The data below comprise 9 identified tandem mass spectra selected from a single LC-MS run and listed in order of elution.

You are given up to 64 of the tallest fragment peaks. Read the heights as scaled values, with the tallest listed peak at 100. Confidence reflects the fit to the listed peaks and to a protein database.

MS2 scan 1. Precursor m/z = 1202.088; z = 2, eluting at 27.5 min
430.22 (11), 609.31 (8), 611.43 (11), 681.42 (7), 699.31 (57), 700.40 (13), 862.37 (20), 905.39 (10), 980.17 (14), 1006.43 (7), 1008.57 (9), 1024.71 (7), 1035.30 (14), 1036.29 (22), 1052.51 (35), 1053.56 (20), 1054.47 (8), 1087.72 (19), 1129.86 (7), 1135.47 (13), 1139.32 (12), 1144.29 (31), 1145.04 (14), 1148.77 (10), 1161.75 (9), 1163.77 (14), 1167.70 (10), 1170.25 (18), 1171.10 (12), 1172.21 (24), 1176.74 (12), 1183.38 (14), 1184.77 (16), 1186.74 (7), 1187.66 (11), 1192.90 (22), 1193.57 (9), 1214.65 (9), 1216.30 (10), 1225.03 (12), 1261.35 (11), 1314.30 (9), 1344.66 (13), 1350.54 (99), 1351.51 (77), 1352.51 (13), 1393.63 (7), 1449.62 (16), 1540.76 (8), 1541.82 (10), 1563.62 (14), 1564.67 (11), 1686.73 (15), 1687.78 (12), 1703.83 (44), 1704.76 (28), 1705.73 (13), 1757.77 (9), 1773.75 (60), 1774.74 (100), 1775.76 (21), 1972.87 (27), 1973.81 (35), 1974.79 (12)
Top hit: DISQGKPINVPNNYYPGDDPAK as its M+1 isotope
Confidence in the match: 98%
Mods: none
Formula: C106H160N28O36
Theoretical neutral mass: 2401.1550 Da
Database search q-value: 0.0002
Organism: Eubacterium limosum
Measured neutral mass: 2402.161 Da (M+1 peak)
Matched peaks:
- y12, 1350.54
- y12 isotope, 1351.51
- y16, 1773.75
- y7, 699.31
- b15, 1703.83
- b18 isotope, 1973.81
- b10, 1052.51
- y21^2, 1144.29
- b15 isotope, 1704.76
- b18, 1972.87
- y8, 862.37
- b10 isotope, 1053.56
- y20^2, 1087.72
- y13, 1449.62
- b15-NH3, 1686.73
- y14, 1563.62
- y18^2, 980.17
- y7 isotope, 700.40
- y10, 1139.32
- b15-NH3 isotope, 1687.78
- y4, 430.22
- y14 isotope, 1564.67
- b14, 1540.76
- a10, 1024.71
- y7-H2O, 681.42

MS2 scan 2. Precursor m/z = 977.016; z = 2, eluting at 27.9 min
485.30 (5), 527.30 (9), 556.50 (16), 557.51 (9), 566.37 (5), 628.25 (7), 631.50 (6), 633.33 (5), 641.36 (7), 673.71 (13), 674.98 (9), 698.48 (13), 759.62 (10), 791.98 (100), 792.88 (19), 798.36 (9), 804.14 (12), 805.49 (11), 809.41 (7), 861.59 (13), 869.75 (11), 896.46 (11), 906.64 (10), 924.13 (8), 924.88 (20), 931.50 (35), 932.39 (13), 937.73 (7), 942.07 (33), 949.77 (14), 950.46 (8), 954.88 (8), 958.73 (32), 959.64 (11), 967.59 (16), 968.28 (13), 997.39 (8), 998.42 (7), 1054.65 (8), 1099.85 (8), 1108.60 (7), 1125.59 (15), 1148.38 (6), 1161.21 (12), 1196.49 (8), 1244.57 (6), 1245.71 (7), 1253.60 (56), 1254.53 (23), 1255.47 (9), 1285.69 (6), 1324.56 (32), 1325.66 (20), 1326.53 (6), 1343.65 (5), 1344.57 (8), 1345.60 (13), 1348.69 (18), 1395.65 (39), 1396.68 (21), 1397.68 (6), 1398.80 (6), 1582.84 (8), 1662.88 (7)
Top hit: TLQTIAAGAQTQVIEHDR as its M+1 isotope
Confidence in the match: 99%
Mods: none
Formula: C82H138N26O29
Theoretical neutral mass: 1951.0123 Da
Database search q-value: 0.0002
Measured neutral mass: 1952.017 Da (M+1 peak)
Matched peaks:
- y11, 1253.60
- y13, 1395.65
- y12, 1324.56
- y11 isotope, 1254.53
- y12 isotope, 1325.66
- prec-H2O^2, 967.59
- y9, 1125.59
- prec-NH3^2, 968.28
- y13^2, 698.48
- y15^2, 805.49
- y16^2, 869.75
- y7, 896.46
- y10, 1196.49
- y8, 997.39
- b6, 628.25
- b9-H2O, 809.41
- y9-NH3, 1108.60
- b16, 1662.88

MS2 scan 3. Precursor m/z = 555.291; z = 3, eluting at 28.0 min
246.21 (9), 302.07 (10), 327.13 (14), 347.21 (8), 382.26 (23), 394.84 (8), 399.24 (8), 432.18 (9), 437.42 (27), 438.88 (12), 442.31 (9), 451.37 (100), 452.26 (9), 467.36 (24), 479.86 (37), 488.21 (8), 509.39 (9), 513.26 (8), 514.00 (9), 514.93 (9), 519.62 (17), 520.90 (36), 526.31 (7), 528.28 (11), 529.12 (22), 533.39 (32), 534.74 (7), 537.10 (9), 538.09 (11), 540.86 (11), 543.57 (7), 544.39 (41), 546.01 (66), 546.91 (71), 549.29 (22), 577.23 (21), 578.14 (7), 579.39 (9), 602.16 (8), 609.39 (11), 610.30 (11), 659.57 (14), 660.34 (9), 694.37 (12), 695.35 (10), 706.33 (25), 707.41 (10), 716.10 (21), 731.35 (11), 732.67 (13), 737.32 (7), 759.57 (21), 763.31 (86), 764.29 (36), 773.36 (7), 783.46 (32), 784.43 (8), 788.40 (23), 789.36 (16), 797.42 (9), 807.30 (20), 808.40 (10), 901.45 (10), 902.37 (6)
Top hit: KLAEAAFGIGEN[Deamidated]DISK
Confidence in the match: 95%
Mods: deamidation on N12
Formula: C73H118N18O26
Theoretical neutral mass: 1662.8465 Da
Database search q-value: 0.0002
Measured neutral mass: 1662.851 Da
Matched peaks:
- b9^2, 451.37
- y7, 763.31
- b11^2, 544.39
- b10^2, 479.86
- y7 isotope, 764.29
- y6, 706.33
- y9^2, 467.36
- b8, 788.40
- y7^2, 382.26
- y5, 577.23
- b14^2, 716.10
- b15^2 or y15-H2O^2, 759.57
- b13^2, 659.57
- y8^2, 438.88
- b7, 731.35
- y10^2, 540.86
- b9, 901.45
- y6 isotope, 707.41
- b4, 442.31
- b5, 513.26
- b8^2, 394.84
- y3, 347.21
- b12^2, 602.16
- y5 isotope, 578.14
- b9 isotope, 902.37

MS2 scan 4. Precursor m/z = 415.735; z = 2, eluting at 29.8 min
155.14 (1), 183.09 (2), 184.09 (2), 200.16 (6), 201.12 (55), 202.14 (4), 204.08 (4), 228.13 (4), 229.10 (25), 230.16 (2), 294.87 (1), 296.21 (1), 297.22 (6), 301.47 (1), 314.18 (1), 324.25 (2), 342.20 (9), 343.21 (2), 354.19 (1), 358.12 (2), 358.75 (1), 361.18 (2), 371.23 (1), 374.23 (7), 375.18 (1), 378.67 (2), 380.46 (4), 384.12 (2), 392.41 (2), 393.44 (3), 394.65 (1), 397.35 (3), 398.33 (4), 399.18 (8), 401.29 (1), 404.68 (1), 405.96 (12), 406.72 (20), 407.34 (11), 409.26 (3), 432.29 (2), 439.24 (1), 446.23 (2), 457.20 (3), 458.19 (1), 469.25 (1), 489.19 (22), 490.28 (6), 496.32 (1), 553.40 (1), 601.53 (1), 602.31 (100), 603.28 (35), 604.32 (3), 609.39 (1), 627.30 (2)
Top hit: N[Deamidated]IIDGLGK
Confidence in the match: 98%
Mods: deamidation on N1
Formula: C36H63N9O13
Theoretical neutral mass: 829.4545 Da
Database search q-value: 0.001
Measured neutral mass: 829.455 Da
Matched peaks:
- y6, 602.31
- a2, 201.12
- y6 isotope, 603.28
- b2, 229.10
- y5, 489.19
- prec-H2O^2, 406.72
- b3, 342.20
- y4, 374.23
- y5 isotope, 490.28
- y2, 204.08
- b4, 457.20
- b6, 627.30
- b4 isotope, 458.19
- y4 isotope, 375.18

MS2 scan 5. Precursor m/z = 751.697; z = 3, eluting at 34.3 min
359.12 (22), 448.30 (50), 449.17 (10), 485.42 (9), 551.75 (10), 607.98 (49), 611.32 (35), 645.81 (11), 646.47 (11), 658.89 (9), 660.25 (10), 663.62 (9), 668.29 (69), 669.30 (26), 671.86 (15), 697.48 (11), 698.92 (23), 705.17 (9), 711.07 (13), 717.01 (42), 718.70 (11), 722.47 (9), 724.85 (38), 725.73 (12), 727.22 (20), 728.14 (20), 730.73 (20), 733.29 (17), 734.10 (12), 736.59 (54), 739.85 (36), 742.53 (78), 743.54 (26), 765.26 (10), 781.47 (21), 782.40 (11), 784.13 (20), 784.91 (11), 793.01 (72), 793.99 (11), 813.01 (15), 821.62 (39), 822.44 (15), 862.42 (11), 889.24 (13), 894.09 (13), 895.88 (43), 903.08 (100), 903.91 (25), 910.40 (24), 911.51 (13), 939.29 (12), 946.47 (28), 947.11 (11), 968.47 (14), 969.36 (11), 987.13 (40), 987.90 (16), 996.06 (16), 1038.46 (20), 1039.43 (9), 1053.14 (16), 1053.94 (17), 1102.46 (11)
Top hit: HYVDEITENLQELGYSVDK as its M+1 isotope
Confidence in the match: 99%
Mods: none
Formula: C99H150N24O36
Theoretical neutral mass: 2251.0645 Da
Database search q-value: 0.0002
Measured neutral mass: 2252.069 Da (M+1 peak)
Matched peaks:
- b15^2, 903.08
- b13^2, 793.01
- y6, 668.29
- b12^2, 736.59
- y4, 448.30
- b10^2, 607.98
- b17-H2O^2, 987.13
- b14^2, 821.62
- y5, 611.32
- b16^2, 946.47
- y6 isotope, 669.30
- y8, 910.40
- y7, 781.47
- y9, 1038.46
- b18^2, 1053.94
- b17^2, 996.06
- b11^2, 671.86
- y8 isotope, 911.51
- y7 isotope, 782.40
- y4 isotope, 449.17
- y9 isotope, 1039.43

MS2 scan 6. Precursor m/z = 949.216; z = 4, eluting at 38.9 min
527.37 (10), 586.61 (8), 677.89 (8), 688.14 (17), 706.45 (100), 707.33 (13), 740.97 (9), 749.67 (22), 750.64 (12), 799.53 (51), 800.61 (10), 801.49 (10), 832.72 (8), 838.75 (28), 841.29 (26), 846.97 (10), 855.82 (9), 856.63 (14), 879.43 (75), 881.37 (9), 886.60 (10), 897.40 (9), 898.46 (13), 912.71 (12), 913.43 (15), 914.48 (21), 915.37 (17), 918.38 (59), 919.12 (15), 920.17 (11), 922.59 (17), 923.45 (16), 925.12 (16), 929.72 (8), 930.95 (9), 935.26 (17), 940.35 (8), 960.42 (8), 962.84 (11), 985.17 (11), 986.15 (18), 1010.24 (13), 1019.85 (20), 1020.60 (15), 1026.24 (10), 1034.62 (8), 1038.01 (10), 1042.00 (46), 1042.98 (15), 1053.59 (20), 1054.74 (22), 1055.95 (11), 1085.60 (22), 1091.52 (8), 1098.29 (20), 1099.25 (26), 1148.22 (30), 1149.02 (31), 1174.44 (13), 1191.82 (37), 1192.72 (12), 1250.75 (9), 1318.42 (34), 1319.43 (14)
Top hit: SFGSGAMTNSIEEVDVMDVILVSGSNTTETHPVIGAK as its M+1 isotope
Confidence in the match: 90%
Mods: none
Formula: C161H262N42O59S2
Theoretical neutral mass: 3791.8234 Da
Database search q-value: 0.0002
Measured neutral mass: 3792.835 Da (M+1 peak)
Matched peaks:
- y14^2, 706.45
- y16^2, 799.53
- b20^2, 1042.00
- b23^2, 1191.82
- b22^2, 1148.22
- b11, 1053.59
- y20^2, 1019.85
- y18^2, 912.71
- b10, 940.35

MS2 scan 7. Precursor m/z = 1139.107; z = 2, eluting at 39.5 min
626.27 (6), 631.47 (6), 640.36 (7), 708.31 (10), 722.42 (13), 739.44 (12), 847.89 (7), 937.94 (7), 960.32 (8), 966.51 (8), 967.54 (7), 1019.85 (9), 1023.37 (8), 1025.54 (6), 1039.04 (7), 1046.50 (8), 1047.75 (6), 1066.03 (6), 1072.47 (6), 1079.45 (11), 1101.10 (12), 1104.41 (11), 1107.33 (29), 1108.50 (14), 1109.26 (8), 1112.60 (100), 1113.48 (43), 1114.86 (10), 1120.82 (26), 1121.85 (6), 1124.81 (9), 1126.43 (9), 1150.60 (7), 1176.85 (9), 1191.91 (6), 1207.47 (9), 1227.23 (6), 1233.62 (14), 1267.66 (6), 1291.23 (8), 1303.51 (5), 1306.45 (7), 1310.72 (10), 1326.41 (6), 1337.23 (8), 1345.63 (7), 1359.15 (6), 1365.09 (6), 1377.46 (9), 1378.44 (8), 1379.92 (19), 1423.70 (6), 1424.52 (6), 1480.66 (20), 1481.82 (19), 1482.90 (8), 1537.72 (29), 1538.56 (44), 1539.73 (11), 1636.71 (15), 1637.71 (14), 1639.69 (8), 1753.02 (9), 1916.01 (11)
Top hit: NLEIAVVGGGDTAIEEAIYLTK as its M+1 isotope
Confidence in the match: 99%
Mods: none
Formula: C101H166N24O35
Theoretical neutral mass: 2275.1947 Da
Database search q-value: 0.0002
Measured neutral mass: 2276.199 Da (M+1 peak)
Matched peaks:
- y15, 1537.72
- y14, 1480.66
- y14 isotope, 1481.82
- y16, 1636.71
- y16 isotope, 1637.71
- y11-H2O, 1233.62
- b7-NH3, 722.42
- b7, 739.44
- y9, 1079.45
- b19, 1916.01
- y6, 708.31
- b14, 1310.72
- b18, 1753.02
- b12, 1126.43
- y8, 966.51
- b17, 1639.69
- b6, 640.36
- y10, 1150.60
- b11, 1025.54
- y13 isotope, 1424.52
- y13, 1423.70
- y11^2, 626.27

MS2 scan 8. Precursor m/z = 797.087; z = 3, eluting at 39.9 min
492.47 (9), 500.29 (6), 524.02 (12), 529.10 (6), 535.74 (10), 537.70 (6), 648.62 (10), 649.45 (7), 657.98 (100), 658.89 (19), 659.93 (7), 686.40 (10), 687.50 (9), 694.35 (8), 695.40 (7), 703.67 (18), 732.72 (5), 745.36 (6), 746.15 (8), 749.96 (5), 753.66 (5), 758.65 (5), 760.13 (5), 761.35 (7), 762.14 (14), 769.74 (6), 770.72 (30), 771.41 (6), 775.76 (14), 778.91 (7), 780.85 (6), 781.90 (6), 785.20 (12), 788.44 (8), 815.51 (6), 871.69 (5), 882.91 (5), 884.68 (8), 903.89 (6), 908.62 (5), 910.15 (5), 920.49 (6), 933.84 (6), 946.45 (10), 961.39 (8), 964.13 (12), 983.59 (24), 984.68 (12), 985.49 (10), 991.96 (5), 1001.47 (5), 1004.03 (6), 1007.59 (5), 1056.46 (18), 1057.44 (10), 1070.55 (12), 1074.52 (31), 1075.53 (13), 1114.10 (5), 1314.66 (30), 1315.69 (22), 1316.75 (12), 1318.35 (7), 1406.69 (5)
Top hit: EKELSMENIPFSPAELAELLK as its M+1 isotope
Confidence in the match: 99%
Mods: none
Formula: C107H174N24O35S
Theoretical neutral mass: 2387.2294 Da
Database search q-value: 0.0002
Organism: Eubacterium limosum
Measured neutral mass: 2388.239 Da (M+1 peak)
Matched peaks:
- y12^2, 657.98
- b9, 1074.52
- y12, 1314.66
- y9, 983.59
- y12 isotope, 1315.69
- b12^2, 703.67
- b9 isotope, 1075.53
- y10, 1070.55
- y9 isotope, 984.68
- y10^2, 535.74
- y6, 686.40
- y9^2, 492.47
- b8, 961.39
- y7, 815.51
- b4, 500.29
- y14^2, 771.41
- b9^2, 537.70
- b16^2, 908.62
- y18^2, 1001.47

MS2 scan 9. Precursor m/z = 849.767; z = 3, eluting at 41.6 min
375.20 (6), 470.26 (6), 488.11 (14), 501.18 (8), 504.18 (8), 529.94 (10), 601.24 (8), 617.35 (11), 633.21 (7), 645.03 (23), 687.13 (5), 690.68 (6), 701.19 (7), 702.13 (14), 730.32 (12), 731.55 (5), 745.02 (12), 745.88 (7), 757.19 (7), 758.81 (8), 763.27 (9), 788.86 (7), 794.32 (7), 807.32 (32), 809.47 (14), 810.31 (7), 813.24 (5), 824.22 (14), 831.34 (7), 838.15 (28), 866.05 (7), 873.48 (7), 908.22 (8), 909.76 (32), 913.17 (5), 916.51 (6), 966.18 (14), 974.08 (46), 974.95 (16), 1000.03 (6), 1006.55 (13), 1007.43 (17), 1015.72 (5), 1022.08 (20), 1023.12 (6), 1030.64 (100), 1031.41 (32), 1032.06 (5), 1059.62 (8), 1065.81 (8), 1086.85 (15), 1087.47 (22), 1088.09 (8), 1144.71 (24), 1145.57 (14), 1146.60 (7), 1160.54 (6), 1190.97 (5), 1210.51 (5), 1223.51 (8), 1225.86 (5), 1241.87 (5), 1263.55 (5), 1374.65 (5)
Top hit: GAMDIIESIESLN[Deamidated]DVKDVLELSR
Confidence in the match: 95%
Mods: deamidation on N13
Formula: C108H183N27O41S
Theoretical neutral mass: 2546.2785 Da
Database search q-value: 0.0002
Organism: Eubacterium limosum
Measured neutral mass: 2546.279 Da
Matched peaks:
- y18^2, 1030.64
- y17^2, 974.08
- y16^2, 909.76
- y21^3, 807.32
- y20^2, 1144.71
- y11^2, 645.03
- b20^2 or y19^2, 1086.85
- y14^2, 809.47
- b18^2, 966.18
- b5, 488.11
- y13^2, 745.02
- b7, 730.32
- y5, 617.35
- y9^2, 529.94
- b10, 1059.62
- b6, 601.24
- y4, 504.18
- y15^2, 866.05
- y7, 831.34
- b17^2, 916.51
- b5-H2O, 470.26
- b13, 1374.65

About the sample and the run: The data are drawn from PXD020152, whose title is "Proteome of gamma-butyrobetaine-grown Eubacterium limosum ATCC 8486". Organism of origin: Eubacterium limosum. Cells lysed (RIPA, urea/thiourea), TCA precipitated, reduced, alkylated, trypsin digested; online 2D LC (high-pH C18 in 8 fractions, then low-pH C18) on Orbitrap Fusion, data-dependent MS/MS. Peptides were produced with trypsin as the protease. What were the spectra measured on? Orbitrap Fusion. Low-resolution MS/MS; allow 0.5 m/z on fragment masses.